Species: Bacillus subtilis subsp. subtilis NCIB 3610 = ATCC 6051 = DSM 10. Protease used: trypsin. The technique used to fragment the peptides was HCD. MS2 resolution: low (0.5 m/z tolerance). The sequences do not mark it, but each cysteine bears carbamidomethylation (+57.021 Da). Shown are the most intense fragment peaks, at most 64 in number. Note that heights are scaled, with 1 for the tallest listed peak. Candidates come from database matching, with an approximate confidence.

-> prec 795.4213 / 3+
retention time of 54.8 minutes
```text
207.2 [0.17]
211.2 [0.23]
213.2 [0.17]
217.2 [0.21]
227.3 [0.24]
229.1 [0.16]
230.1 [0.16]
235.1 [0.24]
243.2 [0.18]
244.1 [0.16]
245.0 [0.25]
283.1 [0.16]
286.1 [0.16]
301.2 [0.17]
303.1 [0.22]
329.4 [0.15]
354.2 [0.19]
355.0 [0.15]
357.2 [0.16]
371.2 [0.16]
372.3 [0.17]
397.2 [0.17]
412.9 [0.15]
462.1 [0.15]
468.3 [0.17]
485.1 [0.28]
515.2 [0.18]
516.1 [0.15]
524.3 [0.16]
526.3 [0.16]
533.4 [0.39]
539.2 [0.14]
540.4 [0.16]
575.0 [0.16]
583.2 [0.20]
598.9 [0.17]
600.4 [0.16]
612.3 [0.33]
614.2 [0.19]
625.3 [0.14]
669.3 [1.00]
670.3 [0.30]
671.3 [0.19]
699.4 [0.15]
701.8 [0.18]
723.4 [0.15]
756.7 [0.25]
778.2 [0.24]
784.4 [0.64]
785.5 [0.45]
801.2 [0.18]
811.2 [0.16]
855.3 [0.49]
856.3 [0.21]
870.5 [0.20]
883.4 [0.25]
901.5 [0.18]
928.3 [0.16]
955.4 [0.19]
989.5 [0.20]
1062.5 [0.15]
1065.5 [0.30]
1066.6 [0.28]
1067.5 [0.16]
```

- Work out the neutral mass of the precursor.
  Subtract 1.00728 from the m/z and multiply the result by 3: 2383.242 Da.

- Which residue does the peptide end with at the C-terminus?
  R = arginine.

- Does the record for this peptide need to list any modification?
  No modifications to list.

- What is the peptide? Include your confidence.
  #1 AGATALELGVAYSDPLADGPVIQR, 99%

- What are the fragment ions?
  303.1	y(2)
515.2	y(4)
612.3	y(5)
669.3	y(6)
855.3	y(8)
1065.5	y(10)
533.4	y(10)++
485.1	b(6)
614.2	b(7)
883.4	b(10)
286.1	y(2)-NH3
699.4	a(8)
784.4	y(7) or b(9)
670.3	y(6) isotope
856.3	y(8) isotope

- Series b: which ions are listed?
  b6, b7 and b10.

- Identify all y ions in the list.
  y2, y4, y5, y6, y8 and y10.